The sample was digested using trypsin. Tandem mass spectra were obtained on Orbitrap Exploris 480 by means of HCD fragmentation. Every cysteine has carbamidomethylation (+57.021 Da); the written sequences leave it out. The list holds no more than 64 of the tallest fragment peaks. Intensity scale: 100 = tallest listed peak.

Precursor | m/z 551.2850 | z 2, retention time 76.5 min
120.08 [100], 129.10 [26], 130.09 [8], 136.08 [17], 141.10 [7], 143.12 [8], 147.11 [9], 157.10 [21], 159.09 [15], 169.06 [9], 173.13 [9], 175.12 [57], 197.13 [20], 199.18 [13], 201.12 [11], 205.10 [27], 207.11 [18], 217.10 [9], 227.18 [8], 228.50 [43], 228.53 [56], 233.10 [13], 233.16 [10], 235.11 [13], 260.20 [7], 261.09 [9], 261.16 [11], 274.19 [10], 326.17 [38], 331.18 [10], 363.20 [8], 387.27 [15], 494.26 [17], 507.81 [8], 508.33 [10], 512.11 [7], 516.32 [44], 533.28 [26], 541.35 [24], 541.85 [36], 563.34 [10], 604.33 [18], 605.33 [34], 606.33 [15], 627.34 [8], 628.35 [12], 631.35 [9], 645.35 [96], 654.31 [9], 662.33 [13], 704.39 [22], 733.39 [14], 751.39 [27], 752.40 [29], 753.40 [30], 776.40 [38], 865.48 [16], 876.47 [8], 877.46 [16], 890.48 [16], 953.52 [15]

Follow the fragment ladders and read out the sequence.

Precursor at m/z 551.2850 and 2+, hence neutral mass 1100.555 Da.

We read the y series from the C-terminus, starting from water plus a proton (19.018):
y1 175.12: +156.10 = R
y2 274.19: +99.07 = V
y3 387.27: +113.08 = L/I
y4 516.32: +129.05 = E
y5 645.35: +129.03 = E
y6 776.40: +131.05 = M
y7 877.46: +101.06 = T
From the final y ion to the full peptide (MH+): 224.10 = tentatively H + S, order unknown

Reading, N- to C-terminus: <224.10>TMEELVR (unresolved stretches are given as masses). Mass does not tell L from I, so L stands for either.

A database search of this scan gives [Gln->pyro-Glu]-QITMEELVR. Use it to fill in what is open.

[Gln->pyro-Glu]-QI weighs 224.116, for the gap of 224.10.
Whole peptide: calculated 1100.554 Da, measured 1100.555.

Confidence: 99%
Identified fragments: 175.12 y1; 197.13 a2; 207.11 b2-H2O; 274.19 y2; 326.17 b3; 387.27 y3; 516.32 y4; 627.34 y5-H2O; 645.35 y5; 776.40 y6; 877.46 y7